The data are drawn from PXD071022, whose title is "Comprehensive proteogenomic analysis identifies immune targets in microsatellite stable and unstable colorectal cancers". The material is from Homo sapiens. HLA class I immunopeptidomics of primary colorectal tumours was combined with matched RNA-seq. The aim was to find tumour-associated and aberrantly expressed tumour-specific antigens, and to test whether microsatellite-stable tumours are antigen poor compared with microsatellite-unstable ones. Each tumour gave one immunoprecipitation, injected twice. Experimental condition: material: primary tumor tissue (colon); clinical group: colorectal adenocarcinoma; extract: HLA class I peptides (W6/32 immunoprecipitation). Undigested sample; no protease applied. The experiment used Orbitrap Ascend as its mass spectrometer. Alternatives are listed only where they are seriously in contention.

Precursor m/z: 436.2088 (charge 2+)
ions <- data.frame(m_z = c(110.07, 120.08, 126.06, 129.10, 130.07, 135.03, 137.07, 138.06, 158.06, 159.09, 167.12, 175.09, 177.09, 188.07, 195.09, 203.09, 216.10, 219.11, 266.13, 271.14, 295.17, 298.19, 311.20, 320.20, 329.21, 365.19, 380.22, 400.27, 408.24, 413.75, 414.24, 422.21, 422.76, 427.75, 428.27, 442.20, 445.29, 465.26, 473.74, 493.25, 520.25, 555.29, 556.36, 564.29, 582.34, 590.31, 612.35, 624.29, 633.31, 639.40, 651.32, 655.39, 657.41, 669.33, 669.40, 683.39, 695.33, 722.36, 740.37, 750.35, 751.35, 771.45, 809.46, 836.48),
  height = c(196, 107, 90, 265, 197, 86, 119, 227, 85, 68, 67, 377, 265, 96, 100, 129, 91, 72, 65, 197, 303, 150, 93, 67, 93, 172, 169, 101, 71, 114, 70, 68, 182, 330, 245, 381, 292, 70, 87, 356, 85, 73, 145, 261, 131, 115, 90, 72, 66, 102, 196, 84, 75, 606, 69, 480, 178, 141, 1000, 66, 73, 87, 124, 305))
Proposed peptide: MANLHGASA
Chance of being right: 99%
Calculated mass: 870.4018 Da
Error: +1.4 ppm
Explained intensity: 36%
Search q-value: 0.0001
Protein: Histone acetyltransferase p300 (EP300, Q09472)
Measured neutral mass: 870.403 Da
Order taken from the database: H5-G6, S8-A9
Peak annotations: 110.07 (immonium H), 175.09 (a2), 177.09 (y2), 203.09 (b2), 216.10 (internal-GAS), 266.13 (internal-HGA), 365.19 (internal-NLH), 442.20 (y5), 555.29 (y6), 624.29 (b6), 651.32 (y7-H2O), 669.33 (y7), 695.33 (b7), 722.36 (y8-H2O), 740.37 (y8)